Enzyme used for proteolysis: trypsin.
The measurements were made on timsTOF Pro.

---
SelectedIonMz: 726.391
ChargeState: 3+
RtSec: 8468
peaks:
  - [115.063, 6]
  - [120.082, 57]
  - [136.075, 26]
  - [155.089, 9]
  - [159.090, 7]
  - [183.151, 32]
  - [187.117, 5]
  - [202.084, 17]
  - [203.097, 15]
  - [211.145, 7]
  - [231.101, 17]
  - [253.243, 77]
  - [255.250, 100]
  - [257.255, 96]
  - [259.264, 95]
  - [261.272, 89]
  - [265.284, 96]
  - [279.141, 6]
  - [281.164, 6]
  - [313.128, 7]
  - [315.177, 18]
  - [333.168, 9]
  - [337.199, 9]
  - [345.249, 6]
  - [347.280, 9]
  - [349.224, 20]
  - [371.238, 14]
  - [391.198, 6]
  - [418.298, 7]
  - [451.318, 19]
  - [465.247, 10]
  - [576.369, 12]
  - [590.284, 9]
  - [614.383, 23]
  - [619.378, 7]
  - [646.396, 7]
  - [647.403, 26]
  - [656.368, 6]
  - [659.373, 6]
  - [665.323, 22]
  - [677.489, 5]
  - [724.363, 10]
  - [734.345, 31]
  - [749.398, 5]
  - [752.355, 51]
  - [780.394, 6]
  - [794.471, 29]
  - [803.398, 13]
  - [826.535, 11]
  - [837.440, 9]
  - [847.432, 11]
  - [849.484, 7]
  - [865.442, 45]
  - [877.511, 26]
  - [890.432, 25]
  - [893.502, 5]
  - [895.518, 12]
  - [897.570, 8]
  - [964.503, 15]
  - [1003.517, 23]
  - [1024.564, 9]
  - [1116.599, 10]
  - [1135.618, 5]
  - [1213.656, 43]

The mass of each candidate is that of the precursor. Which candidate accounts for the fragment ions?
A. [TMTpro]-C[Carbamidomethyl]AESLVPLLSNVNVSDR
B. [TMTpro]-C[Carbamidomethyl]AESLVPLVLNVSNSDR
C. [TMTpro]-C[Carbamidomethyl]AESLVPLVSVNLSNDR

The peptide is [TMTpro]-C[Carbamidomethyl]AESLVPLLSNVNVSDR (A). b and y ions matched in the spectrum: 11 for A, 8 for B and 8 for C.

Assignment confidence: almost certain
Peaks accounted for:
752.355	b4
865.442	b5
1213.656	y11
734.345	b4-H2O
890.432	y8
1003.517	y9
665.323	b3
964.503	b6
803.398	y7
847.432	b5-H2O
724.363	a4
1116.599	y10
465.247	b1
590.284	y5
837.440	a5
Probable co-eluting peptide: [TMTpro]-LASAFTEEQAVLYK[TMTpro]/3 at m/z 726.75, with y1 451.318, b3 576.369, y2 614.383, b4 647.403, b5 794.471, y4 826.535, b6 895.518, y5 897.570, b7 1024.564